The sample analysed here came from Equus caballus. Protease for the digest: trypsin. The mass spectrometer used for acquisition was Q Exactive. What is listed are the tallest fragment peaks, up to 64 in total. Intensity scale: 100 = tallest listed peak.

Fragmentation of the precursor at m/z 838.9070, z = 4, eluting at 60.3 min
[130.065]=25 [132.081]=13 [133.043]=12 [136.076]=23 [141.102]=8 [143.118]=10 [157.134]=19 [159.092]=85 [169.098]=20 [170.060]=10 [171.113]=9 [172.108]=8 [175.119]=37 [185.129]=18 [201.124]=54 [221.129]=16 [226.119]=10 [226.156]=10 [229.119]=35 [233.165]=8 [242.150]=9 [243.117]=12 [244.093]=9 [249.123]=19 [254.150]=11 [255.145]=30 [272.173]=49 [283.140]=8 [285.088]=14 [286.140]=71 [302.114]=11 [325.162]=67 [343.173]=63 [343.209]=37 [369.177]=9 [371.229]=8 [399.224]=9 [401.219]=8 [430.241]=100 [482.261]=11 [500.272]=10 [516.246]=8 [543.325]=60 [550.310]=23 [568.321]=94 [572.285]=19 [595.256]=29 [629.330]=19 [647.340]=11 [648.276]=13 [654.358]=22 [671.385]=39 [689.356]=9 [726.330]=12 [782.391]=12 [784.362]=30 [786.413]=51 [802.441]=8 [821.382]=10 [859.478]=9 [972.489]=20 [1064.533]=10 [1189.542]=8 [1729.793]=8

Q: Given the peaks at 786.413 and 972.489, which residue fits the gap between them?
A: Subtraction gives 186.076, which matches the residue mass of tryptophan (W) (186.079).

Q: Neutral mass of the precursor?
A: 3351.599 Da. Working: subtract the proton mass 1.00728 from the m/z, then multiply by 4.

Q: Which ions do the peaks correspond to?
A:
175.119  y1
272.173  y2
343.209  y3
172.108  y3++
430.241  y4
543.325  y5
671.385  y6
786.413  y7
972.489  y8
1189.542  y10
1729.793  y16
229.119  b2
286.140  b3
399.224  b4
500.272  b5
647.340  b6
255.145  y2-NH3
654.358  y6-NH3
482.261  b5-H2O
629.330  b6-H2O
201.124  a2
371.229  a4
141.102  internal AP-CO
143.118  internal LG-CO
169.098  internal AP
171.113  internal LG
221.129  internal TF-CO
226.119  internal PQ
242.150  internal LQ
244.093  internal DQ
249.123  internal TF
283.140  internal QGP
302.114  internal WD
133.043  imm(C(cam))
159.092  imm(W)

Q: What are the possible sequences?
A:
#1 DLGLTFLQGPQTQSHPGLGSEGC(cam)WDQLSAPR [confident, 99%]

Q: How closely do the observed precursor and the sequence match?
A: We calculate m/z 838.9058, so the error is +1.4 ppm.

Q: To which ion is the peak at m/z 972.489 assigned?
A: The identity of the m/z 972.489 peak is y8: the last 8 residues (WDQLSAPR), charge 1+.

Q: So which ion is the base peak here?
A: That's y4 at m/z 430.241, in other words the last 4 residues (SAPR), charge 1+.

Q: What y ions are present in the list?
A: y1, y2, y3, y4, y5, y6, y7, y8, y10 and y16.